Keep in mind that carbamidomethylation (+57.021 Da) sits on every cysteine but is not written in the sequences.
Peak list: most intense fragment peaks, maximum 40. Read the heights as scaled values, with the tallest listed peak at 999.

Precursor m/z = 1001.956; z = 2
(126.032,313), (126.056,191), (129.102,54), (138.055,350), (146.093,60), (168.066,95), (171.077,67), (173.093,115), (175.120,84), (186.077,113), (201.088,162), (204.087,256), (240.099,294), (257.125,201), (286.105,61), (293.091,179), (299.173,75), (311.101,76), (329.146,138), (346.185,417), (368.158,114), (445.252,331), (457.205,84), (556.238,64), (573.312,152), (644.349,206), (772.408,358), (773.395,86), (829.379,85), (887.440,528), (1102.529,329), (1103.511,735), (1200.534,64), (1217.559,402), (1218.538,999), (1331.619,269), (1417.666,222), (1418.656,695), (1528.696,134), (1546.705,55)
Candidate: AEQQQSIDTN(deam)DQAQVGNR
Probability: 98%
Chemical formula: C78H127N27O35 | Theoretical neutral mass: 2001.8988 Da | Share of listed intensity explained: 64% | Organism: Exaiptasia diaphana | Observed mass: 2001.897 Da | Order not shown by the fragments: A1-E2, T9-N10, G16-N17
Annotation: 173.093 a2; 175.120 y1; 201.088 b2; 257.125 internal QQ; 299.173 internal AQV; 329.146 b3; 346.185 y3; 445.252 y4; 457.205 b4; 573.312 y5; 644.349 y6; 772.408 y7; 829.379 y15-NH3(2+); 887.440 y8; 1103.511 y10; 1200.534 y11-H2O; 1218.538 y11; 1331.619 y12; 1418.656 y13; 1528.696 y14-H2O; 1546.705 y14

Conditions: The origin of the sample is Exaiptasia diaphana. The sample: material: whole anemones; extract: TiO2 phosphopeptide enrichment after high pH fractionation. Proteins were digested with trypsin. Note that fragments of known charge are reported as if singly charged.